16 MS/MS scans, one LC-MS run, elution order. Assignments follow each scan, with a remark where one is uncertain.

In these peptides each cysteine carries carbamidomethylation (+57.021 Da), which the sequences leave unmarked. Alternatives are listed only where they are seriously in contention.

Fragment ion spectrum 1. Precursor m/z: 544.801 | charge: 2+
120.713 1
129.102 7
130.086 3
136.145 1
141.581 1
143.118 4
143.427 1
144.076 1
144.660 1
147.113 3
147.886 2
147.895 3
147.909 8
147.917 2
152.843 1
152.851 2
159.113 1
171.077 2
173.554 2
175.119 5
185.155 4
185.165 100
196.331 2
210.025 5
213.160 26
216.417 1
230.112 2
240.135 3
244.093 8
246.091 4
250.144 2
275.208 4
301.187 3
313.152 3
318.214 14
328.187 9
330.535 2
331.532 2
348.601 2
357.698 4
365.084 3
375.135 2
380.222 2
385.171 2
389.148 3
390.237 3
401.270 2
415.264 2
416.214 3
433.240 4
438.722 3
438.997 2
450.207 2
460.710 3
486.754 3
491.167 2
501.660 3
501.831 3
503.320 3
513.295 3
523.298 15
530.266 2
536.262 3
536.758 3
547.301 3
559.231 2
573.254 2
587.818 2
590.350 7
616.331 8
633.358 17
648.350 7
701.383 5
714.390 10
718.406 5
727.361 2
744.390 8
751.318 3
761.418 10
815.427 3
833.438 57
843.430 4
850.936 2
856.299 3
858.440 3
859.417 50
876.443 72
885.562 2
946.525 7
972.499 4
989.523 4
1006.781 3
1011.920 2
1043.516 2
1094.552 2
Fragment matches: 147.113: y1 +K; 318.214: y2 +K(+43.01); 433.240: y3 +D; 633.358: y5 +SL; 761.418: y6 +Q; 876.443: y7 +D; 438.722: y7^2; 989.523: y8 +I; 213.160: b2 +VI; 328.187: b3 +D; 129.102: y1-H2O; 130.086: y1-NH3; 301.187: y2-NH3; 416.214: y3-NH3; 616.331: y5-NH3; 744.390: y6-NH3; 858.440: y7-H2O; 859.417: y7-NH3; 972.499: y8-NH3; 486.754: y8-NH3^2; 185.165: a2; 244.093: int. DQ
Shortlist:
1) VIDQSLDK(+43.01)K (0.90)

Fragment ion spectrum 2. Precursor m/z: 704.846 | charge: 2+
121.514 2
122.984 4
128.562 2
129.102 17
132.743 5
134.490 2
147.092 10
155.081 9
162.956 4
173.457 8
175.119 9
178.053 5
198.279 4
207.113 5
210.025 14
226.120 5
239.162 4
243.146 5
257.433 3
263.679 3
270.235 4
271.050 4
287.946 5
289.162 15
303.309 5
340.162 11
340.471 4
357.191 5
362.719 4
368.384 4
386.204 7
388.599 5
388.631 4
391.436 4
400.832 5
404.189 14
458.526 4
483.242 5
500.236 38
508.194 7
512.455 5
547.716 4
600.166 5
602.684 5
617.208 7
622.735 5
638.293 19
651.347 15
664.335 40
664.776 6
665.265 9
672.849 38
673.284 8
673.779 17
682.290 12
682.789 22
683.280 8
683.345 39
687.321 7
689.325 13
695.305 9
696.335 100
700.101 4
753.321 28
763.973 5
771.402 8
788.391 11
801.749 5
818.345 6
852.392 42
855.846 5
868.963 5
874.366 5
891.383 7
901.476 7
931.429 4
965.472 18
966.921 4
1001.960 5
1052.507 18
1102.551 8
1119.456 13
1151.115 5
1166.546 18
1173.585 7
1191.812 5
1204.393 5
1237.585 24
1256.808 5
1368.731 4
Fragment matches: 175.119: y1 +R; 638.293: y5; 753.321: y6 +D; 852.392: y7 +V; 965.472: y8 +L; 483.242: y8^2; 1052.507: y9 +S; 1166.546: y10 +N; 1237.585: y11 +A; 243.146: b2 +(+43.01)-KA; 357.191: b3 +N; 771.402: b7; 386.204: b7^2; 689.325: y6-CH4SO; 788.391: y7-CH4SO; 901.476: y8-CH4SO; 1102.551: y10-CH4SO; 1173.585: y11-CH4SO; 226.120: b2-NH3; 340.162: b3-NH3; 672.849: precursor-CH4SO^2; 696.335: precursor-NH3^2
Shortlist:
1) (+43.01)-KANSLVDSM(+15.99)QTR (0.65)
2) K(+43.01)ANSLVDSM(+15.99)QTR (0.20)
Too few site-determining ions to place the modification firmly.

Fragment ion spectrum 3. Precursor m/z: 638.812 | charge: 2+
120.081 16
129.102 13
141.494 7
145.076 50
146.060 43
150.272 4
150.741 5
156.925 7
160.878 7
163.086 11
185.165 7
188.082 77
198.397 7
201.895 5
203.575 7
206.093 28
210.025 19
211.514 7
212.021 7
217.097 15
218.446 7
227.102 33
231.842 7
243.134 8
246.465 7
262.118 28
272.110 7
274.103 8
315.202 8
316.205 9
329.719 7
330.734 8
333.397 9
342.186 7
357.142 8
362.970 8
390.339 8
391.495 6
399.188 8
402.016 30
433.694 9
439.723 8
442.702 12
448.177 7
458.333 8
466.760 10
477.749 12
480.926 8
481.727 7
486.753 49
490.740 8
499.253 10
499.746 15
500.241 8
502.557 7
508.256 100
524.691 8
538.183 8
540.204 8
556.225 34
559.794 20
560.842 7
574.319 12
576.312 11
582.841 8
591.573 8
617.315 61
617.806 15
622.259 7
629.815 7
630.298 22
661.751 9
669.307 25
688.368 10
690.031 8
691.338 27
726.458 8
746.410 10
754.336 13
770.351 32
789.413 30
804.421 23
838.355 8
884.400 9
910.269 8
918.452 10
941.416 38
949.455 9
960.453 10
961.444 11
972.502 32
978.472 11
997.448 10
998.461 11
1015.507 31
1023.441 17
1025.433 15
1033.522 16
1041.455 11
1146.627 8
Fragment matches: 688.368: y6; 789.413: y7 +T; 918.452: y8 +E; 1015.507: y9 +P; 508.256: y9^2; 262.118: b2 +FN; 129.102: y1-H2O; 499.253: y9-H2O^2; 499.746: y9-NH3^2; 630.298: precursor-NH3^2; 399.188: int. PETA; 120.081: immonium F
Shortlist:
1) FNPETAPDK(+43.01)SK (0.85)
2) another sequence or form (0.15)

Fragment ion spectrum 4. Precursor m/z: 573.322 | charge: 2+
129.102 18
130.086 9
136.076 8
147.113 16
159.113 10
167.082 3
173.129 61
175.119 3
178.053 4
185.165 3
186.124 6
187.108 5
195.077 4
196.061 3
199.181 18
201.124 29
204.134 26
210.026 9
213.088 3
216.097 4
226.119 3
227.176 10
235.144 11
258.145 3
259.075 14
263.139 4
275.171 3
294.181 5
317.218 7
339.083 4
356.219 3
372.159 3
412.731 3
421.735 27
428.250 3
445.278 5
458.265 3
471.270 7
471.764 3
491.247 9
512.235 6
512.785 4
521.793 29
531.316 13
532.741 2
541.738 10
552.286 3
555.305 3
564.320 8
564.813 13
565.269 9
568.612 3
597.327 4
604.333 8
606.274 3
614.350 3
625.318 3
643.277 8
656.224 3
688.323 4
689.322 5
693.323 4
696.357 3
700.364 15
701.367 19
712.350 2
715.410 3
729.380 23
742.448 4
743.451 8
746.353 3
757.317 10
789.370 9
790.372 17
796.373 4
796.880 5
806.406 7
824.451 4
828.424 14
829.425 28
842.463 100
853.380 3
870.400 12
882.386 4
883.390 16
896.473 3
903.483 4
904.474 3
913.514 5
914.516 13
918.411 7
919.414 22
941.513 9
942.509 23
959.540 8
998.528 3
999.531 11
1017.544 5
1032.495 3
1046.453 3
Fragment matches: 147.113: y1 +K; 204.134: y2 +G; 317.218: y3 +I; 445.278: y4 +Q; 700.364: b6; 828.424: b7 +Q; 941.513: b8 +I; 998.528: b9 +G; 129.102: y1-H2O; 130.086: y1-NH3; 186.124: y2-H2O; 187.108: y2-NH3; 428.250: y4-NH3; 729.380: y7-NH3; 913.514: a8; 701.367: b6 isotope; 829.425: b7 isotope; 914.516: a8 isotope; 942.509: b8 isotope; 999.531: b9 isotope
Shortlist:
1) RLEVSDQIGK isolated at M+1 (0.65)
2) another sequence or form (0.35)

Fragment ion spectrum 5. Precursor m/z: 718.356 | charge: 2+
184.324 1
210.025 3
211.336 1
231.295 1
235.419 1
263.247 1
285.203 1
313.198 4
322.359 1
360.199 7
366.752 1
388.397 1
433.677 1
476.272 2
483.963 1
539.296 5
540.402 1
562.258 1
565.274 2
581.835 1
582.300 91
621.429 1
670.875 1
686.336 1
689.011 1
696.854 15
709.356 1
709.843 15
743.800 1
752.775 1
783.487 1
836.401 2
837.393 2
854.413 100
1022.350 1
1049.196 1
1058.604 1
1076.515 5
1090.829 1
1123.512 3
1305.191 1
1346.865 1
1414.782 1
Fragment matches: 360.199: y3 +NAR; 854.413: y8; 1123.512: y11 +PGD; 562.258: y11^2; 313.198: b2 +(+43.01)-LR; 582.300: b5 +PGD; 1076.515: b10; 836.401: y8-H2O; 837.393: y8-NH3; 565.274: b5-NH3; 285.203: a2; 709.356: precursor-H2O^2; 709.843: precursor-NH3^2
Shortlist:
1) (+43.01)-LRPGDPPNADNAR (0.35)
2) another sequence or form (0.65)

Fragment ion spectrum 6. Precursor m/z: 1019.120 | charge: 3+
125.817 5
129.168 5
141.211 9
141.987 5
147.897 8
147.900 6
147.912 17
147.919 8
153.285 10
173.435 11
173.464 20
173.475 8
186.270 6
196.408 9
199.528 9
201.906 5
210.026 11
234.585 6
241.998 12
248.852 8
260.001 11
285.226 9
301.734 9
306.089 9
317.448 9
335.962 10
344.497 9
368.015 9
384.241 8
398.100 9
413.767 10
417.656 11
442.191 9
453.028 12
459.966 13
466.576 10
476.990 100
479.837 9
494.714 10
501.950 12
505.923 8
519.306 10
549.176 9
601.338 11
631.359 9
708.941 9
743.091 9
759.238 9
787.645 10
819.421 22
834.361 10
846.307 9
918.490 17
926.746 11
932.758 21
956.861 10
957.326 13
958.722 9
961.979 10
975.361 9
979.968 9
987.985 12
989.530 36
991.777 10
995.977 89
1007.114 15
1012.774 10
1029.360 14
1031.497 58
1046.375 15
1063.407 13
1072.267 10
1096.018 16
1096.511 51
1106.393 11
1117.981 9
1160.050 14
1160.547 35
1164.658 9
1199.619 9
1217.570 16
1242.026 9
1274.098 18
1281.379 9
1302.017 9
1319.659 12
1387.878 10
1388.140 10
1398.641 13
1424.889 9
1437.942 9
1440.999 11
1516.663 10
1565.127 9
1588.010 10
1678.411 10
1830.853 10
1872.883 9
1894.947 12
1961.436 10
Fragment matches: 819.421: y7; 918.490: y8 +V; 989.530: y9 +A; 995.977: y18^2; 1031.497: y19^2 +A; 1096.018: y20^2 +E; 1160.050: y21^2 +Q; 1274.098: y23^2 +NN; 1063.407: b9; 1046.375: b9-NH3; 1012.774: precursor-NH3^3; 1096.511: y20^2 isotope; 1160.547: y21^2 isotope
Shortlist:
1) EETM(+15.99)NNQEAPETSEEETVAVENTKAEK isolated at M+2 (0.90)

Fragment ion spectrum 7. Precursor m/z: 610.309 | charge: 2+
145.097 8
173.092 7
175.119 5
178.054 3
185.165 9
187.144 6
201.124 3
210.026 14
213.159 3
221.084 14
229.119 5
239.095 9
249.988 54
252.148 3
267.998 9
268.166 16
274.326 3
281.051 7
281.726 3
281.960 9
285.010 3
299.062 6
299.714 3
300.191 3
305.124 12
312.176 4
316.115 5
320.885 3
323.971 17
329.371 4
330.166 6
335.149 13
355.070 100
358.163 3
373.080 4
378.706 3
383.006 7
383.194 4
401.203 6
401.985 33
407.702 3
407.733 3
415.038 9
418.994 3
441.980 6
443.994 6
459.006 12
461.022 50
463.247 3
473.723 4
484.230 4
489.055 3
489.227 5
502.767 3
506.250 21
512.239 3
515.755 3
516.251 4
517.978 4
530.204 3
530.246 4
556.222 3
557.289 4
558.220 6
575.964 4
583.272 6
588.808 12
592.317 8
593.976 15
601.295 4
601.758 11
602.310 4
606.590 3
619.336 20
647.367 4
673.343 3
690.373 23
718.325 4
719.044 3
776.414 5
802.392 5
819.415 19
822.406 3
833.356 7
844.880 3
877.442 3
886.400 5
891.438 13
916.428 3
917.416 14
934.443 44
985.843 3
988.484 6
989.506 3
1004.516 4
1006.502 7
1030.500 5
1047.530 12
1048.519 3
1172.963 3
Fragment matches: 175.119: y1 +R; 335.149: y2 +C; 506.250: y3 +K(+43.01); 619.336: y4 +L; 690.373: y5 +A; 819.415: y6 +E; 934.443: y7 +D; 1047.530: y8 +I; 173.092: b2 +AT; 401.203: b4 +ID; 530.246: b5 +E; 489.227: y3-NH3; 602.310: y4-NH3; 673.343: y5-NH3; 802.392: y6-NH3; 916.428: y7-H2O; 917.416: y7-NH3; 1030.500: y8-NH3; 515.755: y8-NH3^2; 268.166: b3-H2O; 383.194: b4-H2O; 512.239: b5-H2O; 583.272: b6-H2O; 145.097: a2; 316.115: int. DEA; 330.166: int. TID; 358.163: int. IDE
Shortlist:
1) ATIDEALK(+43.01)CR (0.90)

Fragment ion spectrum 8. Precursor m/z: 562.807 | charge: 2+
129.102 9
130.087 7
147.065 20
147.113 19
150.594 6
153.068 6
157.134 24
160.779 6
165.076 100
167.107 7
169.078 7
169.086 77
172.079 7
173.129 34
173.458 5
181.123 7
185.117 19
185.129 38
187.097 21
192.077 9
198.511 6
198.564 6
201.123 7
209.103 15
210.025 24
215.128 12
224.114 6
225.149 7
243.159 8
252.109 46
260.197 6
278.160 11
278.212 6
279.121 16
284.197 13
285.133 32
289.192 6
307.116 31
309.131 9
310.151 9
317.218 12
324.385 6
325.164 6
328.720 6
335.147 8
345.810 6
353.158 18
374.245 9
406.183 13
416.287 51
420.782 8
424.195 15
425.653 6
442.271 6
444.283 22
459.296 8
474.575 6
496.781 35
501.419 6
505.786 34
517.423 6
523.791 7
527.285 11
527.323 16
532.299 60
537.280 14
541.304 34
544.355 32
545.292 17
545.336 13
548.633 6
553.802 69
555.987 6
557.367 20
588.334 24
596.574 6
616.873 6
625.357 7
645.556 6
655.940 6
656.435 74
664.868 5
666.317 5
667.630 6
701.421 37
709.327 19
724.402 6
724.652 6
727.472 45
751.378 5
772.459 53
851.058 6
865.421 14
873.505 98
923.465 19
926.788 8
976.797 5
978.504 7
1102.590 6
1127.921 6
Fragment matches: 147.113: y1 +K; 260.197: y2 +I; 317.218: y3 +G; 416.287: y4 +V; 588.334: y6 +GD; 701.421: y7 +L; 772.459: y8 +A; 873.505: y9 +T; 505.786: y10^2 +H; 252.109: b2 +(+43.01)-AH; 353.158: b3 +T; 424.195: b4 +A; 537.280: b5 +L; 709.327: b7 +GD; 865.421: b9 +VG; 978.504: b10 +I; 129.102: y1-H2O; 130.087: y1-NH3; 496.781: y10-H2O^2; 335.147: b3-H2O; 406.183: b4-H2O; 224.114: a2; 325.164: a3; 553.802: precursor-H2O^2; 310.151: int. HTA
Shortlist:
1) (+43.01)-AHTALGDVGIK (0.85)
2) another sequence or form (0.15)

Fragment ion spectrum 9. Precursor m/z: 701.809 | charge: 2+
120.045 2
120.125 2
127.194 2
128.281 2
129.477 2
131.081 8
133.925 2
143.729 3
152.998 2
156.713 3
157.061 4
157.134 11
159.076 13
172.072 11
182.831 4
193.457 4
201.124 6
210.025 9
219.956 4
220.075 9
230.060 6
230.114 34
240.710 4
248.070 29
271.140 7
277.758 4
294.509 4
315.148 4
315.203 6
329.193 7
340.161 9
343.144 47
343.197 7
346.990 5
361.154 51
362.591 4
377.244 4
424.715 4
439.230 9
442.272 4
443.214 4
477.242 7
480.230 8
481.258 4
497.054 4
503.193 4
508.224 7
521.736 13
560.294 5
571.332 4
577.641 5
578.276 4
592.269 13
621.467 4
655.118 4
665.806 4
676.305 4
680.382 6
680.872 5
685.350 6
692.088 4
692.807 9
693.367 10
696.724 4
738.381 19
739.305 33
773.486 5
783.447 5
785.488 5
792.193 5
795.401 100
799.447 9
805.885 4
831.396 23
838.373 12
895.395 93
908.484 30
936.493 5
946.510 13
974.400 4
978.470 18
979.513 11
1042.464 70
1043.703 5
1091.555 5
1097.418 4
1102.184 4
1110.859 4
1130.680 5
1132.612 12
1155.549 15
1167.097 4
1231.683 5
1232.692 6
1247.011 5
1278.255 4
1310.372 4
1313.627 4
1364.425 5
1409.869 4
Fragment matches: 477.242: y5; 592.269: y6 +D; 739.305: y7 +M(+15.99); 838.373: y8 +V; 895.395: y9 +G; 1042.464: y10 +F; 521.736: y10^2; 1155.549: y11 +L; 578.276: y11^2; 248.070: b2 +CS; 361.154: b3 +L; 508.224: b4 +F; 831.396: y9-CH4SO; 978.470: y10-CH4SO; 1091.555: y11-CH4SO; 230.060: b2-H2O; 343.144: b3-H2O; 220.075: a2; 480.230: a4; 692.807: precursor-H2O^2
Shortlist:
1) CSLFGVM(+15.99)DTSGGR (0.99)

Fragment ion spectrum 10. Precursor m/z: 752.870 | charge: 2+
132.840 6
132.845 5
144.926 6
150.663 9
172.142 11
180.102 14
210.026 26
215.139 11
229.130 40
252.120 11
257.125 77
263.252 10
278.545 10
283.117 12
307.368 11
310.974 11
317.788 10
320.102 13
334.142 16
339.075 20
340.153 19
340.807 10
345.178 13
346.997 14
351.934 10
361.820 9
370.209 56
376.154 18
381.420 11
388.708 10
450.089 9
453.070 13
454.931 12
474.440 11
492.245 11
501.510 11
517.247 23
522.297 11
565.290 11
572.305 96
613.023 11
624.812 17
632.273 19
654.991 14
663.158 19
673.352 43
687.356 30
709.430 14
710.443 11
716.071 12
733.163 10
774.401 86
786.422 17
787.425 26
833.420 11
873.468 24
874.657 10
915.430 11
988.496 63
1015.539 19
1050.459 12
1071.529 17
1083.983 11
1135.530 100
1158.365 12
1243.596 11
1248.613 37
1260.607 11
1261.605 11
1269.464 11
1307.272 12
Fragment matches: 572.305: y5; 673.352: y6 +T; 774.401: y7 +T; 873.468: y8 +V; 988.496: y9 +D; 1135.530: y10 +M(+15.99); 1248.613: y11 +I; 624.812: y11^2; 257.125: b3 +(+43.01)-GGV; 370.209: b4 +I; 517.247: b5 +M(+15.99); 632.273: b6 +D; 1071.529: y10-CH4SO; 915.430: b9-H2O; 229.130: a3; 376.154: int. IM(+15.99)D
Shortlist:
1) (+43.01)-GGVIM(+15.99)DVTTPEQAK (0.85)
2) another sequence or form (0.15)

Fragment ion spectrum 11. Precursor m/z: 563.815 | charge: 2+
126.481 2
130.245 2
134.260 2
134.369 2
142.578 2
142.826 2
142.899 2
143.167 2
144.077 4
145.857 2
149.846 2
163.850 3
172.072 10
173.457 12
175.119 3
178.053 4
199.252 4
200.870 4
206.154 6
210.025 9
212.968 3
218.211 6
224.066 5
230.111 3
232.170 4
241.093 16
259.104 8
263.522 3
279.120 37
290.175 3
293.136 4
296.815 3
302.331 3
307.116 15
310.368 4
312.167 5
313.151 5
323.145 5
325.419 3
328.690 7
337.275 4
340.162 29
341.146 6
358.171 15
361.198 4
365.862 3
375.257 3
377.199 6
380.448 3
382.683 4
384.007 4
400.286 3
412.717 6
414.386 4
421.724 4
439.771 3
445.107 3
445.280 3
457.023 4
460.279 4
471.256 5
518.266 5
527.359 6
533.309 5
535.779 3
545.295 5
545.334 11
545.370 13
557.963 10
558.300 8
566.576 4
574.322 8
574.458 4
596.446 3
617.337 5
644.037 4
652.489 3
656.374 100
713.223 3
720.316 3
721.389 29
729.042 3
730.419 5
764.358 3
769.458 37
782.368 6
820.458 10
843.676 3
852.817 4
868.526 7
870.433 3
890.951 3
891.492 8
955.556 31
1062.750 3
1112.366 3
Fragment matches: 175.119: y1 +R; 656.374: y6; 328.690: y6^2; 769.458: y7 +L; 868.526: y8 +V; 955.556: y9 +S; 172.072: b1 +(+43.01)-Q; 259.104: b2 +S; 358.171: b3 +V; 471.256: b4 +L; 241.093: b2-H2O; 340.162: b3-H2O; 341.146: b3-NH3; 144.077: a1
Shortlist:
1) (+43.01)-QSVLPSSLPR (0.90)

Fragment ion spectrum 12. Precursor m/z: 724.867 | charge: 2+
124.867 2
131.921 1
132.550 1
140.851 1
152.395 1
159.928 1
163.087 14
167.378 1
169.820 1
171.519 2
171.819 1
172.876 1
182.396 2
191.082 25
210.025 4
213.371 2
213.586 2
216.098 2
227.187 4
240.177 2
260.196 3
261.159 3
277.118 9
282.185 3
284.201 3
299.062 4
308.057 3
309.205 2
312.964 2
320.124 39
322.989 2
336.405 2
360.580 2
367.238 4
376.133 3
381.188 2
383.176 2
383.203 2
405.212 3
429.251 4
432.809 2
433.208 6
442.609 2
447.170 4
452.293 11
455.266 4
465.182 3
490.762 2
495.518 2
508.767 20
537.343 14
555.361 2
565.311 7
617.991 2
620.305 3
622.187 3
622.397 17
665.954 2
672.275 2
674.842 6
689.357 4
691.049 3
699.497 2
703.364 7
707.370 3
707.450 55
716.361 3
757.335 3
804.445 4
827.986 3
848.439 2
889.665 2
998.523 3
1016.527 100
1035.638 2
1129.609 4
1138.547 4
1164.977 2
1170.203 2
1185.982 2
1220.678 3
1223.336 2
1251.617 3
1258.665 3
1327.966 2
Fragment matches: 260.196: y2 +LK; 804.445: y7; 1016.527: y9 +PD; 508.767: y9^2; 1129.609: y10 +I; 565.311: y10^2; 191.082: b1 +(+43.01)-F; 320.124: b2 +E; 433.208: b3 +I; 998.523: y9-H2O; 163.087: a1; 405.212: a3; 716.361: precursor-NH3^2
Shortlist:
1) (+43.01)-FEIPDTDAEKLK (0.40)
2) another sequence or form (0.60)

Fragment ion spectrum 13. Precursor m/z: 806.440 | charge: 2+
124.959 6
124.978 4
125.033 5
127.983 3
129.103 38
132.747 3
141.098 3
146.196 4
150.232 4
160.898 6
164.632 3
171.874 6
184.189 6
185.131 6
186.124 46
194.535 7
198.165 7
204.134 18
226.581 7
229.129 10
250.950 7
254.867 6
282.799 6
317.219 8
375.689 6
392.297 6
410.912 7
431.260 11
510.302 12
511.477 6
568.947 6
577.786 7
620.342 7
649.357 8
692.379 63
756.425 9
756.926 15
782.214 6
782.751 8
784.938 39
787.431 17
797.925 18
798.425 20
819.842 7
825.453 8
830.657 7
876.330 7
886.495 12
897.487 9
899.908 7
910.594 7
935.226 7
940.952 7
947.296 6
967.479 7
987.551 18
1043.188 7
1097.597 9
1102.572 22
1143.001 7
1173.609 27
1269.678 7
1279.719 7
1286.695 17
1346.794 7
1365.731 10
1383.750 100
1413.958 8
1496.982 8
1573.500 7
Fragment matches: 204.134: y2 +GK; 317.219: y3 +L; 431.260: y4 +N; 787.431: y7 +NLE; 886.495: y8 +V; 987.551: y9 +T; 1102.572: y10 +D; 1173.609: y11 +A; 1286.695: y12 +L; 1383.750: y13 +P; 692.379: y13^2; 756.425: y14^2 +K; 229.129: b2 +(+43.01)-GK; 510.302: b5 +PLA; 825.453: b8 +DTV; 129.103: y1-H2O; 186.124: y2-H2O; 1269.678: y12-NH3; 1365.731: y13-H2O; 797.925: precursor-NH3^2; 756.926: y14^2 isotope; 798.425: precursor-NH3^2 isotope
Shortlist:
1) (+43.01)-GKPLADTVNLENLGK (0.85)
2) another sequence or form (0.15)

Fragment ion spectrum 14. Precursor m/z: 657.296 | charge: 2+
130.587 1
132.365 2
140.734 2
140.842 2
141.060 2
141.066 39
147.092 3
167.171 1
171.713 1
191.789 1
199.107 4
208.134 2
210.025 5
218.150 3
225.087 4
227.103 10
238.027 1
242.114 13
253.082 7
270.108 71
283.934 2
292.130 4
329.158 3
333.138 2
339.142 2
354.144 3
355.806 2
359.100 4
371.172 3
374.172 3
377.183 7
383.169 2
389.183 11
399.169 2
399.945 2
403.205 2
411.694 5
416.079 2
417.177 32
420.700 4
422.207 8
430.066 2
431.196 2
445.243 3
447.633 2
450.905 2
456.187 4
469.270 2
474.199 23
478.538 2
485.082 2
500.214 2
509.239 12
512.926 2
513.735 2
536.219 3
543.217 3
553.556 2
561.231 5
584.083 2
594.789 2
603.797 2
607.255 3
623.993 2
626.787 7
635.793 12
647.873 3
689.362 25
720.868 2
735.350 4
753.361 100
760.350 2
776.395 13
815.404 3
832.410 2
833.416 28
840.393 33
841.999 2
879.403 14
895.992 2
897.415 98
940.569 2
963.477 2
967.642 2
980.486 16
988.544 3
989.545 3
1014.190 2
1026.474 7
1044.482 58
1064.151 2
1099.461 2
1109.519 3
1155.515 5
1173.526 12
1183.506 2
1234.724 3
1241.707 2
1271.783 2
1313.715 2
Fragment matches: 218.150: y2 +AK; 422.207: y4 +GM(+15.99); 509.239: y5 +S; 753.361: y7 +PF; 377.183: y7^2; 840.393: y8 +S; 420.700: y8^2; 897.415: y9 +G; 1044.482: y10 +F; 1173.526: y11 +E; 141.066: b1 +(+43.01)-P; 270.108: b2 +E; 417.177: b3 +F; 474.199: b4 +G; 561.231: b5 +S; 445.243: y5-CH4SO; 689.362: y7-CH4SO; 735.350: y7-H2O; 776.395: y8-CH4SO; 411.694: y8-H2O^2; 833.416: y9-CH4SO; 879.403: y9-H2O; 980.486: y10-CH4SO; 1026.474: y10-H2O; 513.735: y10-H2O^2; 1155.515: y11-H2O; 399.169: b3-H2O; 456.187: b4-H2O; 543.217: b5-H2O; 242.114: a2; 389.183: a3; 292.130: int. FGS; 536.219: int. PFSGM(+15.99); 607.255: int. PFSGM(+15.99)A
Shortlist:
1) (+43.01)-PEFGSPFSGM(+15.99)AK (0.60)
2) another sequence or form (0.40)

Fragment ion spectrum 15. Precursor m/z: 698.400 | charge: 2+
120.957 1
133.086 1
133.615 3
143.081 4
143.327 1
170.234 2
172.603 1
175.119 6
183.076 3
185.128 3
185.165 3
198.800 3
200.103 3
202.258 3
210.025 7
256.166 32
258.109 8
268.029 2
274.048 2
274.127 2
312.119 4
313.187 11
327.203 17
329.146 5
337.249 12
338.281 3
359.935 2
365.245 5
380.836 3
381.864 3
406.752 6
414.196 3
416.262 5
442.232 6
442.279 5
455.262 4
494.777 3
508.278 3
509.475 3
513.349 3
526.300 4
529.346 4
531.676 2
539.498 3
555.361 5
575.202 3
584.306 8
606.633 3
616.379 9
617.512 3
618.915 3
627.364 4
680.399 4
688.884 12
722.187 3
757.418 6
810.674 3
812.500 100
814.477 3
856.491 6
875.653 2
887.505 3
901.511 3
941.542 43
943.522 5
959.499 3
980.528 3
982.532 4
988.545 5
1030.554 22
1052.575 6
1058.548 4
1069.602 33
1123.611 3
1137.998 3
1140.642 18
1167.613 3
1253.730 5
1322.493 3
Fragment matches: 175.119: y1 +R; 416.262: y3 +QL; 529.346: y4 +L; 616.379: y5 +S; 812.500: y7 +PV; 406.752: y7^2; 941.542: y8 +E; 1069.602: y9 +Q; 1140.642: y10 +A; 1253.730: y11 +I; 627.364: y11^2; 143.081: b1 +(+43.01)-V; 256.166: b2 +I; 327.203: b3 +A; 455.262: b4 +Q; 584.306: b5 +E; 1052.575: y9-NH3; 526.300: y9-H2O^2; 1123.611: y10-NH3; 185.128: int. IA; 200.103: int. AQ; 258.109: int. QE; 313.187: int. IAQ; 329.146: int. AQE; 442.232: int. IAQE
Shortlist:
1) (+43.01)-VIAQEPVSLQLR (0.85)
2) another sequence or form (0.15)

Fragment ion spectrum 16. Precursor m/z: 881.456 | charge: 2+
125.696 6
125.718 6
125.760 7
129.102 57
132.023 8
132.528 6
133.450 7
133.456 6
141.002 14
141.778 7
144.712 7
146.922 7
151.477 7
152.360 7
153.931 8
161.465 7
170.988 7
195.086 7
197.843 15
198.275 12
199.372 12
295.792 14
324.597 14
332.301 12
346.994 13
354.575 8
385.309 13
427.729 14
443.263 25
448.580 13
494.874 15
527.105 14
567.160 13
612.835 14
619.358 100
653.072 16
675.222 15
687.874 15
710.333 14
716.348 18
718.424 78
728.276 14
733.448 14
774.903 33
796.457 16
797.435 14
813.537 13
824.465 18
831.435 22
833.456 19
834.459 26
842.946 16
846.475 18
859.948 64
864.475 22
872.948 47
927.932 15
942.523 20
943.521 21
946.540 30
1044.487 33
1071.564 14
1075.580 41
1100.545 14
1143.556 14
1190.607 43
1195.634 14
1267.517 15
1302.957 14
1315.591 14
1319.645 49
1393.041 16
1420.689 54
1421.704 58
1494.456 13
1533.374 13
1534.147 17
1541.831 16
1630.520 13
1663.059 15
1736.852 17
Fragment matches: 619.358: y5; 718.424: y6 +V; 833.456: y7 +D; 946.540: y8 +L; 1075.580: y9 +E; 1190.607: y10 +D; 1319.645: y11 +E; 1420.689: y12 +T; 774.903: y13^2 +K; 831.435: y14^2 +I; 443.263: b4; 1044.487: b9; 1143.556: b10 +V; 872.948: precursor-NH3^2; 1421.704: y12 isotope
Shortlist:
1) (+43.01)-GIKTEDELDVPSFLR (0.80)
2) another sequence or form (0.20)

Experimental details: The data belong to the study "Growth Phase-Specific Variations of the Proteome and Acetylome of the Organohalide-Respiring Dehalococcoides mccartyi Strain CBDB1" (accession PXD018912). The biological source of the sample is Dehalococcoides mccartyi CBDB1. Urea lysis with freeze/thaw and sonication, DTT/IAA, trypsin digestion, C18 desalting; acetyl-lysine peptides enriched with PTMScan antibody beads; nanoLC C18 100 min gradient, Orbitrap Fusion or Q Exactive HF, HCD data-dependent acquisition. Experimental condition: strain: CBDB1; material: cells; medium: carbonate-buffered synthetic medium with acetate, hydrogen and 1,2,3-trichlorobenzene. The protein sample was treated with trypsin for digestion.